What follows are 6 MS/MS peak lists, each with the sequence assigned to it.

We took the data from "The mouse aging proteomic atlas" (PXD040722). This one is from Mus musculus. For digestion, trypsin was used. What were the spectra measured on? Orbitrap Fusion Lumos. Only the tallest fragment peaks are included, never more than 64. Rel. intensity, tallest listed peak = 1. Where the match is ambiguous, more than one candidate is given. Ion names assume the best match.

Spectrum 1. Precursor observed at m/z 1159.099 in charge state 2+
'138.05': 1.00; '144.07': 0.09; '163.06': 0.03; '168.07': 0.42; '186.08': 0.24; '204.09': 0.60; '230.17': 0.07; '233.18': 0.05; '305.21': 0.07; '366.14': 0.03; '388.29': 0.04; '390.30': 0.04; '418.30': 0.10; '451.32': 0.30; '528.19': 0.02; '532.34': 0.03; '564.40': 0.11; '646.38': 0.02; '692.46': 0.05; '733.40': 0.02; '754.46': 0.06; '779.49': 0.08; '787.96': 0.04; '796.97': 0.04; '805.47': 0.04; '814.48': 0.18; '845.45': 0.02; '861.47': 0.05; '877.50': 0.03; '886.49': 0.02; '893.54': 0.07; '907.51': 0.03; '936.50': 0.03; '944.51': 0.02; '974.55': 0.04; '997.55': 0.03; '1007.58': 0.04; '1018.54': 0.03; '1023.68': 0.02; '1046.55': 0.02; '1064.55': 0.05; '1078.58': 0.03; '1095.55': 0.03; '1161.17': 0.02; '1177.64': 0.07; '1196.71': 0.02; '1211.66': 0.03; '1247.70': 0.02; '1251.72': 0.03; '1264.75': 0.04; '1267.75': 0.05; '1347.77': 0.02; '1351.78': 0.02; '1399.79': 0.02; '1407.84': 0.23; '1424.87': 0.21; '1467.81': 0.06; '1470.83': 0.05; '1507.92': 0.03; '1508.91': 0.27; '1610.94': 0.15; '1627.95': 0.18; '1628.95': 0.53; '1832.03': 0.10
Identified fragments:
451.32,y1 +K[TMTpro]
564.40,y2 +I
692.46,y3 +Q
779.49,y4 +S
893.54,y5 +N
1007.58,y6 +N
418.30,b1 +[TMTpro]-L
532.34,b2 +N
646.38,b3 +N
861.47,b5 +SQ
974.55,b6 +I
390.30,a1
138.05,HexNAc fragment oxonium
144.07,HexNAc fragment oxonium
168.07,HexNAc-2H2O oxonium
186.08,HexNAc-H2O oxonium
204.09,HexNAc oxonium
366.14,HexHexNAc oxonium
528.19,Hex2HexNAc oxonium
814.48,Y1(2+)
1424.87,Y0
1627.95,Y1
305.21,whole tag
Proposed sequence: [TMTpro]-LN[Glycan:HexNAc2Hex3]NSQIK[TMTpro] (confidence 90%)
From protein: Lysosome-associated membrane glycoprotein 2 (Lamp2, P17047); Observed mass: 2316.183 Da

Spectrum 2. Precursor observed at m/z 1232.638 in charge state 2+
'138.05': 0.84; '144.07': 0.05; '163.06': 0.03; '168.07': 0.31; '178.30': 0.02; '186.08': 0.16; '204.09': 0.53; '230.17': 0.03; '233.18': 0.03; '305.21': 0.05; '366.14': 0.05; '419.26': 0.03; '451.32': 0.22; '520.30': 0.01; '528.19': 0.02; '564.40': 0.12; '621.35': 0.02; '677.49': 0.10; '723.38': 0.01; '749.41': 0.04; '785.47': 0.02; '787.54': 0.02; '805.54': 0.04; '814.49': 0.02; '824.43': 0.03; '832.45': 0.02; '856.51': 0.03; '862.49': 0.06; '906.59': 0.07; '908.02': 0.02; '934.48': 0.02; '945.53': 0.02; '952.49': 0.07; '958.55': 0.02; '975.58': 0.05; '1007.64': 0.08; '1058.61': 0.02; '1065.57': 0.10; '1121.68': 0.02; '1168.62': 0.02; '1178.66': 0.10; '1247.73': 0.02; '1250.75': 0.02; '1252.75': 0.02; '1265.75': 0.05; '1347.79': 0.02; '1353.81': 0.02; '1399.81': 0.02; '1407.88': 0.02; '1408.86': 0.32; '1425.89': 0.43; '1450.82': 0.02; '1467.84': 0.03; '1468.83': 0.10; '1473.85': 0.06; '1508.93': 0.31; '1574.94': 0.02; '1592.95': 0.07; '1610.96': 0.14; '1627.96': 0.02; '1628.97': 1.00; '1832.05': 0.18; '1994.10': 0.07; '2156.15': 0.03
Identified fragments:
451.32,y1 +K[TMTpro]
564.40,y2 +L
677.49,y3 +L
805.54,y4 +Q
906.59,y5 +T
1007.64,y6 +T
419.26,b1 +[TMTpro]-N
520.30,b2 +T
621.35,b3 +T
749.41,b4 +Q
862.49,b5 +L
975.58,b6 +L
958.55,b6-NH3
138.05,HexNAc fragment oxonium
144.07,HexNAc fragment oxonium
168.07,HexNAc-2H2O oxonium
186.08,HexNAc-H2O oxonium
204.09,HexNAc oxonium
366.14,HexHexNAc oxonium
528.19,Hex2HexNAc oxonium
1425.89,Y0
1628.97,Y1
1832.05,Y2
1994.10,Y3
2156.15,Y4
305.21,whole tag
Proposed sequence: [TMTpro]-NTTQLLK[TMTpro] with an N-glycan of about 1038 Da, composition not settled (confidence 90%)
Observed mass: 2463.261 Da

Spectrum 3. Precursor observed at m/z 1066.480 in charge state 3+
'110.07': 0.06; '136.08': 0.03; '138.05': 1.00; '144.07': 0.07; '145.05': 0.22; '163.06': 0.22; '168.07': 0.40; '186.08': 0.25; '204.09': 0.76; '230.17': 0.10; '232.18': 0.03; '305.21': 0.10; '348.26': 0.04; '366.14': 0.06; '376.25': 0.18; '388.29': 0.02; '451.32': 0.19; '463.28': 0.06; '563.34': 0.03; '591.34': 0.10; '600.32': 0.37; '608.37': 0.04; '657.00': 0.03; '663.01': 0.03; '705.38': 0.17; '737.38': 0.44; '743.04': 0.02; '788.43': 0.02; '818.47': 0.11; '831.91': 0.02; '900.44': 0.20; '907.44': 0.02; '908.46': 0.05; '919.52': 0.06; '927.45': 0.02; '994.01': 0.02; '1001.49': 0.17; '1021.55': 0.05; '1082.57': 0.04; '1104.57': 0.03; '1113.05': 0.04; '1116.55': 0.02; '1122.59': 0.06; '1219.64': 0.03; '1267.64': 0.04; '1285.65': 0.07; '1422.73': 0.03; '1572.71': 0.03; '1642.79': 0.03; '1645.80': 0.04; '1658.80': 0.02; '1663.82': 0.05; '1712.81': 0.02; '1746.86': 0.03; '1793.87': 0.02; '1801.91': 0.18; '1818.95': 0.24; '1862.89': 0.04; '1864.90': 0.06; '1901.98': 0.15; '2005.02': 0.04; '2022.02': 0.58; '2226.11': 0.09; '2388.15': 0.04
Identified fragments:
451.32,y1 +K[+304.2071]
600.32,y2 +C[+45.9877]
737.38,y3 +H
900.44,y4 +Y
1001.49,y5 +T
376.25,b1 +[+304.2071]-A
463.28,b2 +S
591.34,b3 +Q
705.38,b4 +N
818.47,b5 +I
919.52,b6 +T
1082.57,b7 +Y
1219.64,b8 +H
348.26,a1
563.34,a3
138.05,HexNAc fragment oxonium
144.07,HexNAc fragment oxonium
168.07,HexNAc-2H2O oxonium
186.08,HexNAc-H2O oxonium
204.09,HexNAc oxonium
366.14,HexHexNAc oxonium
1113.05,Y2(2+)
1818.95,Y0
2022.02,Y1
110.07,imm. H
136.08,imm. Y
305.21,whole tag
Proposed sequence: [+304.2071]-ASQN[+1378.4757]ITYHC[+45.9877]K[+304.2071] (confidence 90%)
Observed mass: 3196.418 Da

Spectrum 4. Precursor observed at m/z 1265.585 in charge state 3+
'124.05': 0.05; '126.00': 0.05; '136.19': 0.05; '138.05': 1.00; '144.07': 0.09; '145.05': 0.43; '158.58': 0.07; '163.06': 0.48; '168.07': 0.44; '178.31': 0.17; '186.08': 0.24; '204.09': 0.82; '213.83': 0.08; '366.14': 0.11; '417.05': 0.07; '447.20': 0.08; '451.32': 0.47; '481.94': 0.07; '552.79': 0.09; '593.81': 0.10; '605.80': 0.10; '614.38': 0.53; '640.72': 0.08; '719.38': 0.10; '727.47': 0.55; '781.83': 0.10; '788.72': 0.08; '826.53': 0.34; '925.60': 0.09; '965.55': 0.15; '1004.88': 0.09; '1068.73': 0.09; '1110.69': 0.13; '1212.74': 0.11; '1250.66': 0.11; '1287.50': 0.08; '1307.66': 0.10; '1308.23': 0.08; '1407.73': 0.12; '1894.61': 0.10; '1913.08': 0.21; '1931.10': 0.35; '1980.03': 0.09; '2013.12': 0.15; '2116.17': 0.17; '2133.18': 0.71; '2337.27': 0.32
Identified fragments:
451.32,y1 +K[TMTpro]
614.38,y2 +Y
727.47,y3 +I
826.53,y4 +V
925.60,y5 +V
1110.69,y7 +GQ
719.38,b3 +[TMTpro]-YNH
552.79,b7(2+)
593.81,b8-NH3(2+)
138.05,HexNAc fragment oxonium
144.07,HexNAc fragment oxonium
168.07,HexNAc-2H2O oxonium
186.08,HexNAc-H2O oxonium
204.09,HexNAc oxonium
366.14,HexHexNAc oxonium
965.55,Y0(2+)
2133.18,Y1
Proposed sequence: [TMTpro]-YN[Glycan:HexNAc2Hex9]HTGQVVIYK[TMTpro] (confidence 90%)
From protein: Integrin alpha-1 (Itga1, Q3V3R4); Observed mass: 3793.733 Da

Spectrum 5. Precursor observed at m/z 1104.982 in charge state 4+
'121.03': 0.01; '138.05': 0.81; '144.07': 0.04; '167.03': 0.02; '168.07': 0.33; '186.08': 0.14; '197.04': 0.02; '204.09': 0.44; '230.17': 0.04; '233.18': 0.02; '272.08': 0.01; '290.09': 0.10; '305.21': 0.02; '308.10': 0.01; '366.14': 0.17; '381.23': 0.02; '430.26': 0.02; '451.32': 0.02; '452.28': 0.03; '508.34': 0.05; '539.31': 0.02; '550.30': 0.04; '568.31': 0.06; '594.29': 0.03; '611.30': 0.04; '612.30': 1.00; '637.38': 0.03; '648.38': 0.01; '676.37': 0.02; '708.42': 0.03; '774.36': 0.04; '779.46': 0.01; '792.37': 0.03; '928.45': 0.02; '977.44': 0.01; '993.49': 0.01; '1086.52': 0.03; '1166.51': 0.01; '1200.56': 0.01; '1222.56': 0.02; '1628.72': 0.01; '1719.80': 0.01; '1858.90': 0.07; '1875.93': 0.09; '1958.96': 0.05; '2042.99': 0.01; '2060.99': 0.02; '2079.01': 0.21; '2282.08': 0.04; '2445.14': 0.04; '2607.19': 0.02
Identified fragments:
451.32,y1 +K[+304.2071]
508.34,y2 +G
637.38,y3 +E
708.42,y4 +A
779.46,y5 +A
928.45,y6 +C[+45.9877]
1086.52,y8 +GT
1200.56,y9 +N
452.28,b1 +[+304.2071]-F
539.31,b2 +S
676.37,b3 +H
381.23,y5-H2O(2+)
648.38,a3
138.05,HexNAc fragment oxonium
144.07,HexNAc fragment oxonium
168.07,HexNAc-2H2O oxonium
186.08,HexNAc-H2O oxonium
204.09,HexNAc oxonium
366.14,HexHexNAc oxonium
1222.56,Y3(2+)
1875.93,Y0
2079.01,Y1
2282.08,Y2
305.21,whole tag
Proposed sequence: [TMTpro]-FSHNGTC[Methylthio]AAEGK[TMTpro], glycosylated (about 2540 Da of glycan, composition uncertain), taking the precursor as the M+1 isotope peak (confidence 90%)
Observed mass: 4415.899 Da

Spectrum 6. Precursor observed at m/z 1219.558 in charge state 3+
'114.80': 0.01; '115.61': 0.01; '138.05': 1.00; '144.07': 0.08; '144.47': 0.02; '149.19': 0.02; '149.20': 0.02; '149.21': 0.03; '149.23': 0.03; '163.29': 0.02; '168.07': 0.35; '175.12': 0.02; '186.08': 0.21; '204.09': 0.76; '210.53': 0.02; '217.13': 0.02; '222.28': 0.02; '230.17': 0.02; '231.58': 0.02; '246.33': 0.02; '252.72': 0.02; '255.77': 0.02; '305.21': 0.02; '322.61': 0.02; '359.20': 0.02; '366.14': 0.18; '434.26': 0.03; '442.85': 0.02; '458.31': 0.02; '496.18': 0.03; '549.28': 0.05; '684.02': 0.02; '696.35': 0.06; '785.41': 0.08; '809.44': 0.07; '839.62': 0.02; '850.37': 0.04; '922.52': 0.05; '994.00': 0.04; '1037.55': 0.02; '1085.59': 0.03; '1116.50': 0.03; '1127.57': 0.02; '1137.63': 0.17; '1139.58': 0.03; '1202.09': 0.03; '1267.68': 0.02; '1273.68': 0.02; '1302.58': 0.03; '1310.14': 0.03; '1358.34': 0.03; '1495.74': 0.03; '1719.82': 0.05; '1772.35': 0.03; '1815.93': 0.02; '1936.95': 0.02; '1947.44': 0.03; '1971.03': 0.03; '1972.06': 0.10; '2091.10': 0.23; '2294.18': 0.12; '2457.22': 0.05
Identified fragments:
175.12,y1 +R
434.26,b1 +[TMTpro]-E
549.28,b2 +D
696.35,b3 +F
809.44,b4 +L
922.52,b5 +I
1085.59,b6 +Y
1267.68,b8-H2O
138.05,HexNAc fragment oxonium
144.07,HexNAc fragment oxonium
168.07,HexNAc-2H2O oxonium
186.08,HexNAc-H2O oxonium
204.09,HexNAc oxonium
366.14,HexHexNAc oxonium
2091.10,Y1
2294.18,Y2
305.21,whole tag
Proposed sequence: [TMTpro]-EDFLIYSLNNSLR, glycosylated (about 1769 Da of glycan, composition uncertain) (confidence 90%)
Observed mass: 3655.652 Da